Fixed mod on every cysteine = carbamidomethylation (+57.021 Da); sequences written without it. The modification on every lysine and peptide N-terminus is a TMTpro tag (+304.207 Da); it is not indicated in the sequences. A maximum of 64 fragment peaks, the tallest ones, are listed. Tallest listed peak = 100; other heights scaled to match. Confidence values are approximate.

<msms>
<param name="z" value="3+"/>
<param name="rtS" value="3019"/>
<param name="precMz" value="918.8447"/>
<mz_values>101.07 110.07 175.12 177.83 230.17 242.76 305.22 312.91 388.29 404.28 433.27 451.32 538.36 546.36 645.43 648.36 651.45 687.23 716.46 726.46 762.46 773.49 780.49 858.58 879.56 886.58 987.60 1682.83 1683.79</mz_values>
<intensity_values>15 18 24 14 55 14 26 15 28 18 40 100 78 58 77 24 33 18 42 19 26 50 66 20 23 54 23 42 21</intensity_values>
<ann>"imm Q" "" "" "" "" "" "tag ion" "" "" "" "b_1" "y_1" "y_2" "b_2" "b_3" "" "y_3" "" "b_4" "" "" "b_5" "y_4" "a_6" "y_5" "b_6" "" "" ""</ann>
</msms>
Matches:
* QIVAGLTGDSDGTGDLAVELSK, confident, 99%
Formula: C106[13C]14H202N26[15N]4O42

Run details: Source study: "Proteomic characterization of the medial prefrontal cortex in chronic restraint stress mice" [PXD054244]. The sample material stems from Mus musculus. The sample: material: medial prefrontal cortex. Protein digestion was performed with trypsin. Mass spectrometer: Orbitrap Fusion Lumos.